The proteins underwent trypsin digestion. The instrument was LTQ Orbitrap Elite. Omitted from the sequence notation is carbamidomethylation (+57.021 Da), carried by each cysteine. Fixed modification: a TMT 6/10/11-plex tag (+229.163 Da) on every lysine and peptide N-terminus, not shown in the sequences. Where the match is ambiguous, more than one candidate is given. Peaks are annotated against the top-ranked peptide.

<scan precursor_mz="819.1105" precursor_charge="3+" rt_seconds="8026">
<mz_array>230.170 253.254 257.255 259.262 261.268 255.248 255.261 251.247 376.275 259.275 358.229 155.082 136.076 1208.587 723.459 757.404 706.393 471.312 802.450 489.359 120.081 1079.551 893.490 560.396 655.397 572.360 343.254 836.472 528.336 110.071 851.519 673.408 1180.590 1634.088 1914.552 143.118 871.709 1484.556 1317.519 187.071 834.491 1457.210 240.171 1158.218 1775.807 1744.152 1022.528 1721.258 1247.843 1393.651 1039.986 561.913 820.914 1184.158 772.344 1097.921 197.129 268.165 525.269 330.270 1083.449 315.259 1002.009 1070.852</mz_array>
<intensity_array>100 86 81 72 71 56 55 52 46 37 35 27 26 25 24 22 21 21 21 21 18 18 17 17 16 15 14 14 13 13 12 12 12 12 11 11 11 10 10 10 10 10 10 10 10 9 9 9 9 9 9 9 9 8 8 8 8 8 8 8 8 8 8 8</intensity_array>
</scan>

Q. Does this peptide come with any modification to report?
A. The answer is no.

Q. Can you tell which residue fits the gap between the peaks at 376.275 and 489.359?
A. A gap of 113.084 fits leucine or isoleucine (L/I), residue mass 113.084.

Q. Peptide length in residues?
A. Residue count: 18.

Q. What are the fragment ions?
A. 376.275: y1, 489.359: y2, 560.396: y3, 723.459: y4, 851.519: y5, 358.229: b1, 471.312: b2, 572.360: b3, 673.408: b4, 836.472: b5, 893.490: b6, 1022.528: b7, 1079.551: b8, 1208.587: b9, 834.491: y5-NH3, 655.397: b4-H2O, 268.165: int PGL, 525.269: int PGLEQ, 136.076: immonium Y, 230.170: intact tag

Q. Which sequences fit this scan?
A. {"QITTYGEGEPGLEQYAIK": 0.99}

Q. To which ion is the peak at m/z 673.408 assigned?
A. Peak m/z 673.408 -> b4: the first 4 residues (QITT), charge 1+.

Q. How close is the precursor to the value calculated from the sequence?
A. Expected m/z 819.1089; deviation +2.0 ppm.

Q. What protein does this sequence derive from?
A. T-complex protein 1 subunit theta (MGAL_10B079740, A0A8B6CDY5), residues 422 to 439.